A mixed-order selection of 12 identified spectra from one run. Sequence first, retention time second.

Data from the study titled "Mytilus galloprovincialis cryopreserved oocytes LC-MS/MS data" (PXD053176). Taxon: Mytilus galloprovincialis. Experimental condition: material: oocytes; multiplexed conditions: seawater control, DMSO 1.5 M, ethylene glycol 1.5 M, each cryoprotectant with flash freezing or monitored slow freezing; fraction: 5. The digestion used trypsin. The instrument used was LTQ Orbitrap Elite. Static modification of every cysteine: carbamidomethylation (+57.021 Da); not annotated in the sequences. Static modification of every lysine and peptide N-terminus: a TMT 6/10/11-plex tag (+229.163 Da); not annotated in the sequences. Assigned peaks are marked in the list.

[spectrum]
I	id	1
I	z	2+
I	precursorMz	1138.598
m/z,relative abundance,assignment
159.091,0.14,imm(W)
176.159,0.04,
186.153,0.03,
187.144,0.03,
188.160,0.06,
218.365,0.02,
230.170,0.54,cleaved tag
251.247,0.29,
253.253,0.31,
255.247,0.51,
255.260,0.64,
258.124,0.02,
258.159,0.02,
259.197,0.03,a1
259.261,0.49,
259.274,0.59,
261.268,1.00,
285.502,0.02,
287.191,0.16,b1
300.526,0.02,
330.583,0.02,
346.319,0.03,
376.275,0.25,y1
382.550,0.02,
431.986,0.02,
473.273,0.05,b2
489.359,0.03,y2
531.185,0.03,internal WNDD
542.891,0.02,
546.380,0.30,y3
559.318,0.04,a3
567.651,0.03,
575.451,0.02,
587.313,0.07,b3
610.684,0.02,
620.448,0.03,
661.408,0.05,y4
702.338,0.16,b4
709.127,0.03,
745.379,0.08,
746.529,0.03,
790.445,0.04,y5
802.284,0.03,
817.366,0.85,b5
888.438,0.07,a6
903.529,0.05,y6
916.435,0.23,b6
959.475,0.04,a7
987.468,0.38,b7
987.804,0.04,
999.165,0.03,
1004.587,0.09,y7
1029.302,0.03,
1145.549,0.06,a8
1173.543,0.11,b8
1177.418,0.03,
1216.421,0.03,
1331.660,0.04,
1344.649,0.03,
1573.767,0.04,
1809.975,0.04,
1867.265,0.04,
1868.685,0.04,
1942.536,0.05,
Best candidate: GWNDDVAWVTLEDGIK
Probability correct: 99%
Runners-up: none close
RT: 178.7 min

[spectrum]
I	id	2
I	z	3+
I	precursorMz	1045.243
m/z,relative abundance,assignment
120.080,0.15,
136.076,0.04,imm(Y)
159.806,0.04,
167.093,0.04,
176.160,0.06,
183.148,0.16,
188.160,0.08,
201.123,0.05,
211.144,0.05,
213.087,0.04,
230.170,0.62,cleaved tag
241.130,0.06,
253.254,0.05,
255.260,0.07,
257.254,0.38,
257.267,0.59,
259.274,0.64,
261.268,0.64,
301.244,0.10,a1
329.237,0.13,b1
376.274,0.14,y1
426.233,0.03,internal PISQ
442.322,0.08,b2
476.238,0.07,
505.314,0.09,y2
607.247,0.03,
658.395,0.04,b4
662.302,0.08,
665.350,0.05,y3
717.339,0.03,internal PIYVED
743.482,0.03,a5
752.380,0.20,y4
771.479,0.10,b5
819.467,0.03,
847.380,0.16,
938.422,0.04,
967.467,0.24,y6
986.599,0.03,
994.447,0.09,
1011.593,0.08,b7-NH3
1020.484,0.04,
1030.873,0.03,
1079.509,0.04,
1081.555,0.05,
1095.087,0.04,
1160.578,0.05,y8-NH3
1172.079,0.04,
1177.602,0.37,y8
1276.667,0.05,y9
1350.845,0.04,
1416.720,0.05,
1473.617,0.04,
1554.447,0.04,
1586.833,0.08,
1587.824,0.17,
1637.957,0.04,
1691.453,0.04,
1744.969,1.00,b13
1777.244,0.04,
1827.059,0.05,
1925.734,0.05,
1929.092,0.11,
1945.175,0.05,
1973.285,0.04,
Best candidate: VLESITRPIYVEDIVPISQSCEK
Probability correct: 99%
Runners-up: none close
RT: 164.5 min

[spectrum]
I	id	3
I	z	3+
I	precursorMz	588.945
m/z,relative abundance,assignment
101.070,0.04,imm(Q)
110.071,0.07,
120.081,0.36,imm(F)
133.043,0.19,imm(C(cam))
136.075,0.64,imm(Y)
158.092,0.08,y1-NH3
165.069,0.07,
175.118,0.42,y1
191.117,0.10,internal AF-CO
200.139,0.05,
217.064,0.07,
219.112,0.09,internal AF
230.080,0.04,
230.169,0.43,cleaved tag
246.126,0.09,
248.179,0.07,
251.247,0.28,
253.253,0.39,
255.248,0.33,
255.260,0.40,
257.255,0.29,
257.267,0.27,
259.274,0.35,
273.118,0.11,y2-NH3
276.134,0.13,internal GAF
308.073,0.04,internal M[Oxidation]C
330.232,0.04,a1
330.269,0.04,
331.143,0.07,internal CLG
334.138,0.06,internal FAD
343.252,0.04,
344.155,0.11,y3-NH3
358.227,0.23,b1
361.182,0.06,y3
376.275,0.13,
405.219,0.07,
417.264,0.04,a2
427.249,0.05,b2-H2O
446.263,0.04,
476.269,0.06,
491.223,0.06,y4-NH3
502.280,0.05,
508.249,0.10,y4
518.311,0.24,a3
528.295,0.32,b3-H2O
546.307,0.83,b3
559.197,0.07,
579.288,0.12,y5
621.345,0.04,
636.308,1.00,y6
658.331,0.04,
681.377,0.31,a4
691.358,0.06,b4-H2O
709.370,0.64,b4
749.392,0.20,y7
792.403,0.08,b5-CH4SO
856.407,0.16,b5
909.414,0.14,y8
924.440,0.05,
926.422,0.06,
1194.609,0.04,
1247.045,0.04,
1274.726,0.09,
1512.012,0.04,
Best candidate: QSTYM[Oxidation]CLGAFADR
Probability correct: 99%
Runners-up: none close
RT: 109.7 min

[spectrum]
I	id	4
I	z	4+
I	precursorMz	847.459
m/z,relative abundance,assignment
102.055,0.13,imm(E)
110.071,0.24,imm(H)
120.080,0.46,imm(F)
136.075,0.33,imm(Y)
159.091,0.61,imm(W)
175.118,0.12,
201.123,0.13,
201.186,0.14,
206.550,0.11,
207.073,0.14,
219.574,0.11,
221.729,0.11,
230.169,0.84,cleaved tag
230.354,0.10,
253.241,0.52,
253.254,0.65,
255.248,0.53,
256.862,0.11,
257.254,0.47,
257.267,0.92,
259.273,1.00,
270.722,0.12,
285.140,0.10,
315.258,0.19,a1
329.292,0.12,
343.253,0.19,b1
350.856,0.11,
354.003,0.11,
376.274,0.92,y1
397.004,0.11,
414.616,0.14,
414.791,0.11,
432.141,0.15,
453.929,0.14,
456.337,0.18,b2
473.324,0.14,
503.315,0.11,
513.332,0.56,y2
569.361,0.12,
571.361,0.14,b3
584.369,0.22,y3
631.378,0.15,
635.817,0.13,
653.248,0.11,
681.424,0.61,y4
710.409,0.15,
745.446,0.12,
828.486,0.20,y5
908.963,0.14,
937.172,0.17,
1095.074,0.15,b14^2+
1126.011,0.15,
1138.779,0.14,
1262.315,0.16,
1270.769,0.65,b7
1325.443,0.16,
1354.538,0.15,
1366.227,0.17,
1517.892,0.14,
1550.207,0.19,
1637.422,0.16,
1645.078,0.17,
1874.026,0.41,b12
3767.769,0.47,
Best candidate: IIDKDINPYVDEWEAEGIFPAHK
Probability correct: 99%
Runners-up: none close
RT: 164.8 min

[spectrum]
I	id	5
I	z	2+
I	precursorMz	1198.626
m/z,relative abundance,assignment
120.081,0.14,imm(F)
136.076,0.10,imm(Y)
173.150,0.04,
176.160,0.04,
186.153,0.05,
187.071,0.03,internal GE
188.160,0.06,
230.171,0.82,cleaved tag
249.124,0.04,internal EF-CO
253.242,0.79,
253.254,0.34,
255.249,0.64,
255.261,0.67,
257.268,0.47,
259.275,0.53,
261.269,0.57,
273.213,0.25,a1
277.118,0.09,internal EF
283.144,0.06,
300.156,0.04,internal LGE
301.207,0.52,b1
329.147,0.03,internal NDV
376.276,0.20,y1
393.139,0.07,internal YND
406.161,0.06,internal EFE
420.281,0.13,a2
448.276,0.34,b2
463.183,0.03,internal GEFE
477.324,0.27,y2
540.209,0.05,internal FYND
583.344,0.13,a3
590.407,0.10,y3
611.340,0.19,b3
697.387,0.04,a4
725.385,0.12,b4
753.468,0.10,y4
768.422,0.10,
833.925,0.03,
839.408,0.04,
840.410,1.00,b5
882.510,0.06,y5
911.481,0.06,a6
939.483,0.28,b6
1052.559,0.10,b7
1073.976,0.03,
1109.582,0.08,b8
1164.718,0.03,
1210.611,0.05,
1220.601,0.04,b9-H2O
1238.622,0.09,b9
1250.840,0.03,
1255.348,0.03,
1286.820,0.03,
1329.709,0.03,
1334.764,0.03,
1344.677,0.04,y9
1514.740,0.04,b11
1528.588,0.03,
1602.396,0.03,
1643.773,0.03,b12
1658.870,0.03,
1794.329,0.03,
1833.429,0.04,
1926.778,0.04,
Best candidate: AFYNDVLGEFEEYITK
Probability correct: 99%
Runners-up: none close
RT: 214.3 min

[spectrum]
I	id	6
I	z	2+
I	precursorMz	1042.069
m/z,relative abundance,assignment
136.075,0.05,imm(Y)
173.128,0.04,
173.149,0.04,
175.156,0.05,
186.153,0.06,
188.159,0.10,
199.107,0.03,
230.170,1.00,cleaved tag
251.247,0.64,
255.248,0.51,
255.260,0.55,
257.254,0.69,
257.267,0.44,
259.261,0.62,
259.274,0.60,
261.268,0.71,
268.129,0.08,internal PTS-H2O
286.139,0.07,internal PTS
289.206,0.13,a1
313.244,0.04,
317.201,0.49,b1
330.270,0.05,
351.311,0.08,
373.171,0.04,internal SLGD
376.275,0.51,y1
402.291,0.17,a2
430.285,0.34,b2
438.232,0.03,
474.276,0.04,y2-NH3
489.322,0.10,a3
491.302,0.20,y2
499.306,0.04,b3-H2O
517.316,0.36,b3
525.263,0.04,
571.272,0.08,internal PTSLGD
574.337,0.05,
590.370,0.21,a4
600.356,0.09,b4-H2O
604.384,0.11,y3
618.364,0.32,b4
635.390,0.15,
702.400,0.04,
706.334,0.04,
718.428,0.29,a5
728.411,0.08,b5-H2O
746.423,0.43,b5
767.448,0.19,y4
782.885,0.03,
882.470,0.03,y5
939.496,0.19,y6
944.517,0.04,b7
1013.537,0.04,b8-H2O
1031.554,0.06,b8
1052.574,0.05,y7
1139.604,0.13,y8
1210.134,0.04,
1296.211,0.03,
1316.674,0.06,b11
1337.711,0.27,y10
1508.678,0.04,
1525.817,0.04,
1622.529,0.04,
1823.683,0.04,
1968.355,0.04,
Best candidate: SLSTQPTSLGDYIDK
Probability correct: 99%
Runners-up: none close
RT: 132.2 min

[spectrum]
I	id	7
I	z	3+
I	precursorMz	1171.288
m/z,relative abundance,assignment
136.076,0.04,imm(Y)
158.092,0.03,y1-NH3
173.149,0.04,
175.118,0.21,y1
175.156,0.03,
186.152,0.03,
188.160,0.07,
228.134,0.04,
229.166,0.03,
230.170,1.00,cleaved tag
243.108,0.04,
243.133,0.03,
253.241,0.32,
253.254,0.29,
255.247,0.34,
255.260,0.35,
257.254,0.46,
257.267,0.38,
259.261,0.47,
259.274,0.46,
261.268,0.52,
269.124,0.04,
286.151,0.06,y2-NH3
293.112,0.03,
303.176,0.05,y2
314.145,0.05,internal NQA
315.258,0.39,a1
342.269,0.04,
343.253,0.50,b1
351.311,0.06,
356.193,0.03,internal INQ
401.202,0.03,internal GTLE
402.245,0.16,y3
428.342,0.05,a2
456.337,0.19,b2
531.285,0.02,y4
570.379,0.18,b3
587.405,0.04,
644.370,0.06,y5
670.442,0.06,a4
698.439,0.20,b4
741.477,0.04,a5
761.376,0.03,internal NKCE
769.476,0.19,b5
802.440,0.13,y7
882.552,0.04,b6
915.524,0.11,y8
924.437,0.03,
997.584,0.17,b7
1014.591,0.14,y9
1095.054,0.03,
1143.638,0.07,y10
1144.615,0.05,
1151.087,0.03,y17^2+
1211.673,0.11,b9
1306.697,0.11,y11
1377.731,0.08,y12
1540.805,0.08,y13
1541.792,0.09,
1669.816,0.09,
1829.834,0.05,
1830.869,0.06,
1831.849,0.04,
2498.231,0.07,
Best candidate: IINQAIDVDNKCEYAYEVLGTLEVQR
Probability correct: 99%
Runners-up: none close
RT: 180.7 min

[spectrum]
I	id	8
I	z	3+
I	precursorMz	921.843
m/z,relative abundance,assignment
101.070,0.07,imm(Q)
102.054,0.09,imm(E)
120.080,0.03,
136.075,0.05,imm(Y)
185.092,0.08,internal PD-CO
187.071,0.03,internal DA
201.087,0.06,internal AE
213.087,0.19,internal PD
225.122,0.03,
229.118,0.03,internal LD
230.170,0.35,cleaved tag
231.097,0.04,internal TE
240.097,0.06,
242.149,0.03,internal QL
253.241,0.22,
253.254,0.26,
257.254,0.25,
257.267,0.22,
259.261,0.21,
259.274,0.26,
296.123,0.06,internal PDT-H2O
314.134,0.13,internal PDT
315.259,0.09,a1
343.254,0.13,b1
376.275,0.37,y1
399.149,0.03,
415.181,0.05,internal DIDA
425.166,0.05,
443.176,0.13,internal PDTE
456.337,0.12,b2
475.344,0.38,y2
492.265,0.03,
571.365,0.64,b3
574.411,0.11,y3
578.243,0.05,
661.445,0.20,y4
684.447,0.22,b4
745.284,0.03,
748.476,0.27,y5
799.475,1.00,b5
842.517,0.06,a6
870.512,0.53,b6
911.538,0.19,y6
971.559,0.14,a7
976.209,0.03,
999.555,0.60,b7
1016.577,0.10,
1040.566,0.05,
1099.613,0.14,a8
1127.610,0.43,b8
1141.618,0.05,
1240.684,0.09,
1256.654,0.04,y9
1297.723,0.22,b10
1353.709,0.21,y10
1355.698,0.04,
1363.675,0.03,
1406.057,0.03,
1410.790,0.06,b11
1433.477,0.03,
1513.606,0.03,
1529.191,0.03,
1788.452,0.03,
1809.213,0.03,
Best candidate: LLDIDAEQLGIPDTEYSSVVK
Probability correct: 99%
Runners-up: none close
RT: 182.9 min

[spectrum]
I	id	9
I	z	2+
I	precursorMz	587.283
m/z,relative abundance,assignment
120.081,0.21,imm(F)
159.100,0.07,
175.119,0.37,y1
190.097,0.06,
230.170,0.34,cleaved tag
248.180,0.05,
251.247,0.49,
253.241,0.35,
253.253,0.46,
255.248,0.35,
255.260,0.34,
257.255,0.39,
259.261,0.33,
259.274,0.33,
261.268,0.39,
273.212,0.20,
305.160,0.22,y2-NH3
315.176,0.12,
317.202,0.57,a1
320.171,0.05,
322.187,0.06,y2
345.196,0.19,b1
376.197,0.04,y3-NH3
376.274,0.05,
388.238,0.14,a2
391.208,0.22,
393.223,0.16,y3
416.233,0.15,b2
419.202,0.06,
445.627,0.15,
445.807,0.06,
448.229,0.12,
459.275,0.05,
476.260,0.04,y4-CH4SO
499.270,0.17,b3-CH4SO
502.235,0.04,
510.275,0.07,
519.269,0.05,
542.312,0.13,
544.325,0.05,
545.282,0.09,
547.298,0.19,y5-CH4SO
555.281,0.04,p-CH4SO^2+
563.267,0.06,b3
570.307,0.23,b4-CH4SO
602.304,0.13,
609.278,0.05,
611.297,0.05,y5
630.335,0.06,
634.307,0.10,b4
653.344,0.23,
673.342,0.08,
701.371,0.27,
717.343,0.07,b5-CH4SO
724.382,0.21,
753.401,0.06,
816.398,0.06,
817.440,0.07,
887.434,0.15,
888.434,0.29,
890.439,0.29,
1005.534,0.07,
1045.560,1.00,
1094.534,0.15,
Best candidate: DAM[Oxidation]AM[Oxidation]AFR
Probability correct: 99%
Runners-up: none close
RT: 68.3 min

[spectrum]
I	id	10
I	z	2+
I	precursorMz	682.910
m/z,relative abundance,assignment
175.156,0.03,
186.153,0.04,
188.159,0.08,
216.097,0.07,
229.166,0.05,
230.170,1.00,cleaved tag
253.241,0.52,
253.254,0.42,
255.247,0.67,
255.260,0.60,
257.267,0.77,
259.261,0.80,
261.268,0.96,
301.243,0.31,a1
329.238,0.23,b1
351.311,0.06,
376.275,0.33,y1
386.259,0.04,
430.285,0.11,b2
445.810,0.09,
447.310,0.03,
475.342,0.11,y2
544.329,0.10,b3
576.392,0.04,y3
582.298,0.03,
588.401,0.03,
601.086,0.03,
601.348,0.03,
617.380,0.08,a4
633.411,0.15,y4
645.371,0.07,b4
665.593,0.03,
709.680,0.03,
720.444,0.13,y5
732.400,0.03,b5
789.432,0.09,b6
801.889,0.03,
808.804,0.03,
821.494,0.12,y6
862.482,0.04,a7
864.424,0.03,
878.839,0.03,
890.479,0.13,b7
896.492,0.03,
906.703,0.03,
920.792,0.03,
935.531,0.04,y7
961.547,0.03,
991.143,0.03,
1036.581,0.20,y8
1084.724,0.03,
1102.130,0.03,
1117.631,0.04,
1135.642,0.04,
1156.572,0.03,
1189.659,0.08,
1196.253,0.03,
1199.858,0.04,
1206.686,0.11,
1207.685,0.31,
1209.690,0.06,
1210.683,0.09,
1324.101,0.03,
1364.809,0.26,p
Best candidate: VTNTSGTVK
Probability correct: 99%
Runners-up: none close
RT: 72.4 min

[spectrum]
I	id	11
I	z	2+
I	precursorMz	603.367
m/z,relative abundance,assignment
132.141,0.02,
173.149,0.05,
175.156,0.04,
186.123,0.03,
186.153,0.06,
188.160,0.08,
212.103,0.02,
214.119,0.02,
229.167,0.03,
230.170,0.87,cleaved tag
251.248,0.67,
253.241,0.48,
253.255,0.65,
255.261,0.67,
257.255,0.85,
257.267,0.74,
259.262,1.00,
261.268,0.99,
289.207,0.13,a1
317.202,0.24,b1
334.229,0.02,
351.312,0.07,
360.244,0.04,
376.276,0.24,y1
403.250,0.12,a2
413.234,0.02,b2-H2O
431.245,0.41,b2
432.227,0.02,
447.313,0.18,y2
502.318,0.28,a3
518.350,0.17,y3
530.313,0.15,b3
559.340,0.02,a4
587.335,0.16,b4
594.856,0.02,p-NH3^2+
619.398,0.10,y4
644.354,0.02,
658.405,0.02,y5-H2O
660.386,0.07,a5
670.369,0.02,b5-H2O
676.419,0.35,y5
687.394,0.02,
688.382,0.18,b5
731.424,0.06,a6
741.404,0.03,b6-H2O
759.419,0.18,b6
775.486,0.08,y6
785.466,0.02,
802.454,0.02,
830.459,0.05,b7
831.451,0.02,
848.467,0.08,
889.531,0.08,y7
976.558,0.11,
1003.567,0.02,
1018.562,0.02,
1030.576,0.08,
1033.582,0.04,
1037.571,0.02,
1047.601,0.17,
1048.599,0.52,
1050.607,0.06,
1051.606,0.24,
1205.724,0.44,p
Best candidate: SNVGTAAK
Probability correct: 99%
Runners-up: none close
RT: 61.3 min

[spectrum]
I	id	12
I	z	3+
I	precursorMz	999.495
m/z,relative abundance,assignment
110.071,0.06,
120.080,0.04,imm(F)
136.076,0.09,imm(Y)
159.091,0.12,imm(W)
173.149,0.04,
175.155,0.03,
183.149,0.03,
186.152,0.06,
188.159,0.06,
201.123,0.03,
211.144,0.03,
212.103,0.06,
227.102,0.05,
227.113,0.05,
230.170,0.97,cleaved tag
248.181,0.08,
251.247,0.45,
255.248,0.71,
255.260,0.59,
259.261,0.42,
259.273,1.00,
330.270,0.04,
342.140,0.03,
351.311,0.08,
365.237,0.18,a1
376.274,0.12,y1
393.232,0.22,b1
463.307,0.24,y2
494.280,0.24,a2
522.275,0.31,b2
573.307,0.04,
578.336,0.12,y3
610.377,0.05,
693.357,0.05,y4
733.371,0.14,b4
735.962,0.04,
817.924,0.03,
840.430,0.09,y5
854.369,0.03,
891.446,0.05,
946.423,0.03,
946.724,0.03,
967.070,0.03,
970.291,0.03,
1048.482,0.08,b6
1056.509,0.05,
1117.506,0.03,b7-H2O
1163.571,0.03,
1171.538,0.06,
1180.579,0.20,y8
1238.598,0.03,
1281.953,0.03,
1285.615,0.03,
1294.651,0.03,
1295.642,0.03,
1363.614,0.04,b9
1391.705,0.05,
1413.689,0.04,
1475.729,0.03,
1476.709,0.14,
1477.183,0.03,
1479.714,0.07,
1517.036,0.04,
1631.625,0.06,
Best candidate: YEPNWESIDSRPLPGWFDDSK
Probability correct: 99%
Runners-up: none close
RT: 161.8 min